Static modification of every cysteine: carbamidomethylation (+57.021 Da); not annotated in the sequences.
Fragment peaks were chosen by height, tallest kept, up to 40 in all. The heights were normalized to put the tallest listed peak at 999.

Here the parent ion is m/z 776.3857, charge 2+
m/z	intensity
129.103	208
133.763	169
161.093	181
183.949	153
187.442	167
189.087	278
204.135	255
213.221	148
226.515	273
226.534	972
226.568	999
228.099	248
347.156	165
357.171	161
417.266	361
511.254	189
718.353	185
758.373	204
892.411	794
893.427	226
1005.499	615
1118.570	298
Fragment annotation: y1-18 = 129.103 | a2 = 161.093 | b2 = 189.087 | y2 = 204.135 | b3-18 = 228.099 | b4 = 347.156 | y6 = 718.353 | y8 = 892.411 | y9 = 1005.499 | y10 = 1118.570
Top candidate: STGTSLISSHTFEGK, probability 99%
Chemical formula: C66H106N18O25; Calculated mass: 1550.7577 Da; Precursor mass error: -0.5 ppm; Backbone bonds with an ion: 7 of 14; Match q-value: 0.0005; Protein match: Uncharacterized protein (FOMPIDRAFT_1023367, S8EDJ6); Position in protein: 143-157; Neutral mass: 1550.757 Da; Cleavage: one end was not made by the enzyme

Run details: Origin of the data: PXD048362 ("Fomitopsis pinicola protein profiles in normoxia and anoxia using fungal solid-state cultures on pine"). The sample material stems from Fomitopsis pinicola. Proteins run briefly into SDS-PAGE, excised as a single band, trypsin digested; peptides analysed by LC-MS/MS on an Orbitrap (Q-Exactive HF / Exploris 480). Digestion was done with trypsin. Spectra from Orbitrap Exploris 480.